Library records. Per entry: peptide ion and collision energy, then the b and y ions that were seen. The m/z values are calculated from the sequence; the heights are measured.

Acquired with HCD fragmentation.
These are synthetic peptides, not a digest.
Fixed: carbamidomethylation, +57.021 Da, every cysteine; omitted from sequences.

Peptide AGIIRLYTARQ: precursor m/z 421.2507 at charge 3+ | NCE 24
129.066 (7) [b2]
147.076 (4) [y1]
238.135 (1) [y4^2+]
242.150 (3) [b3]
256.171 (2) [b5^2+]
303.178 (1) [y2]
374.215 (4) [y3]
454.259 (10) [y7^2+]
475.262 (14) [y4]
510.801 (68) [y8^2+]
558.338 (2) [b10^2+]
567.343 (40) [y9^2+]
595.854 (100) [y10^2+]
624.419 (2) [b6]
638.326 (3) [y5]
751.410 (1) [y6]

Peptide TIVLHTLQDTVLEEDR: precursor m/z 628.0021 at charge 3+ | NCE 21
175.119 (1) [y1]
215.139 (21) [b2]
290.146 (2) [y2]
314.207 (2) [b3]
331.161 (16) [y5^2+]
380.695 (4) [y6^2+]
419.188 (15) [y3]
453.774 (5) [b8^2+]
511.287 (10) [b9^2+]
548.231 (43) [y4]
561.811 (44) [b10^2+]
564.350 (2) [b5]
611.346 (18) [b11^2+]
661.315 (100) [y5]
667.888 (7) [b12^2+]
728.357 (4) [y12^2+]
760.384 (21) [y6]
778.482 (2) [b7]
784.899 (6) [y13^2+]
834.434 (74) [y14^2+]
861.431 (6) [y7]
906.541 (5) [b8]
976.458 (9) [y8]
1021.568 (6) [b9]
1122.615 (12) [b10]
1221.684 (7) [b11]

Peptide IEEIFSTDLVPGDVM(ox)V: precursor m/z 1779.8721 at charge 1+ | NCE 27
243.134 (1) [b2]
265.122 (2) [y2]
372.177 (4) [b3]
485.261 (3) [b4]
632.329 (3) [b5]
633.291 (100) [y6]
719.361 (1) [b6]
732.360 (7) [y7]
935.436 (12) [b8]
1048.520 (8) [b9]
1147.588 (5) [b10]

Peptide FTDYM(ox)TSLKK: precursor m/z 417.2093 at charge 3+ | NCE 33
147.113 (76) [y1]
249.123 (20) [b2]
275.208 (72) [y2]
362.207 (9) [y6^2+]
364.150 (31) [b3]
388.292 (26) [y3]
443.739 (31) [y7^2+]
475.324 (44) [y4]
501.252 (15) [y8^2+]
551.776 (7) [y9^2+]
576.372 (100) [y5]
723.407 (55) [y6]
886.470 (26) [y7]
1001.497 (9) [y8]

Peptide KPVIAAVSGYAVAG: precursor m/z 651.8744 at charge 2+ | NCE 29
147.076 (20) [y2]
246.145 (9) [y3]
325.223 (3) [b3]
340.229 (1) [b7^2+]
412.255 (4) [b9^2+]
438.307 (5) [b4]
493.787 (22) [b10^2+]
509.345 (6) [b5]
529.306 (34) [b11^2+]
578.840 (7) [b12^2+]
580.382 (6) [b6]
679.450 (14) [b7]
766.482 (7) [b8]
823.504 (27) [b9]
986.567 (32) [b10]
1057.604 (100) [b11]
1156.672 (16) [b12]

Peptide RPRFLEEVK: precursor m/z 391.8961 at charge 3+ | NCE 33
147.113 (31) [y1]
205.635 (5) [b3^2+]
246.181 (17) [y2]
254.161 (2) [b2]
279.169 (3) [b4^2+]
335.711 (7) [b5^2+]
375.224 (1) [y3]
400.232 (50) [b6^2+]
464.754 (100) [b7^2+]
504.266 (2) [y4]
509.290 (3) [y8^2+]
514.288 (6) [b8^2+]
799.457 (3) [b6]
928.500 (3) [b7]